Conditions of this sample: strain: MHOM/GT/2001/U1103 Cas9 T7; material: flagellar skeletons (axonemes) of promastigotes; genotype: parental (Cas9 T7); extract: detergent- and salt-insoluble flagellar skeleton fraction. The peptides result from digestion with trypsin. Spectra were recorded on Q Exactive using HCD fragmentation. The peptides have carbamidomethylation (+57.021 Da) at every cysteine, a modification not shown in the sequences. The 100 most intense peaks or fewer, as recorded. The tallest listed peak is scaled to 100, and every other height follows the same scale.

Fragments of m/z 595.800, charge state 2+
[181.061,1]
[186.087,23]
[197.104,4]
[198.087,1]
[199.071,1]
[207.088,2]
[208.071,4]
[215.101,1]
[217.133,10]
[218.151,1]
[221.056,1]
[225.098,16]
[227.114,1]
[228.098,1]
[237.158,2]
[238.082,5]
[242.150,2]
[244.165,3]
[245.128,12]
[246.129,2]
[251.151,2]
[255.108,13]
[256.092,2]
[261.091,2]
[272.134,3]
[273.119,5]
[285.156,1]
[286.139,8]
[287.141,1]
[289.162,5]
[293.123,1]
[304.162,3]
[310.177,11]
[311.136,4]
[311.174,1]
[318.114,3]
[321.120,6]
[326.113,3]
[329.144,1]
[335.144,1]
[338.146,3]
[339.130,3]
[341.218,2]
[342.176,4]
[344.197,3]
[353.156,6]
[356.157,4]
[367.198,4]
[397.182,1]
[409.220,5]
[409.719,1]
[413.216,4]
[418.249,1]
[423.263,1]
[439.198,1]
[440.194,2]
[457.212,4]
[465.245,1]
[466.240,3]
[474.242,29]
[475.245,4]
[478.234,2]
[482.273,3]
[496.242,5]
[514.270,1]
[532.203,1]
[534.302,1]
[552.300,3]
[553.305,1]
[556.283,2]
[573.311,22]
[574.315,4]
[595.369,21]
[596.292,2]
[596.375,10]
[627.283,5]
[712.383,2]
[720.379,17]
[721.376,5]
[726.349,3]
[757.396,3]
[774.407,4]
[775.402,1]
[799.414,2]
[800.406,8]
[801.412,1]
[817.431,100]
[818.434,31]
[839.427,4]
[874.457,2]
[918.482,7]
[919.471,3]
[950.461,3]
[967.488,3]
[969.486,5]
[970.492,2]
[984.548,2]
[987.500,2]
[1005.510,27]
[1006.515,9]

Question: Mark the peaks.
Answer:
mz,ion
289.162,y3 +GGR
474.242,y5 +GQ
573.311,y6 +V
720.379,y7 +F
817.431,y8 +P
409.220,y8++
918.482,y9 +T
1005.510,y10 +S
186.087,b2 +GQ
273.119,b3 +S
272.134,y3-NH3
457.212,y5-NH3
556.283,y6-NH3
800.406,y8-NH3
987.500,y10-H2O
255.108,b3-H2O
256.092,b3-NH3
356.157,b4-H2O
245.128,a3
285.156,internal-VGQ
286.139,internal-STP
342.176,internal-VGQG
344.197,internal-PFV
246.129,a3 isotope
287.141,internal-STP isotope
409.719,y8++ isotope
475.245,y5 isotope
574.315,y6 isotope
721.376,y7 isotope
801.412,y8-NH3 isotope
818.434,y8 isotope
1006.515,y10 isotope

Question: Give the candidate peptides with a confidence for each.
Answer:
  GQSTPFVGQGGR (0.99)

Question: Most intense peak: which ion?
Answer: You are looking at y8 at m/z 817.431, which corresponds to the last 8 residues (PFVGQGGR), charge 1+.

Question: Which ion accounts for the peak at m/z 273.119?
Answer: The ion b3 accounts for m/z 273.119: the first 3 residues (GQS), charge 1+.

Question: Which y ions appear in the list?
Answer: y3, y5, y6, y7, y8, y9 and y10.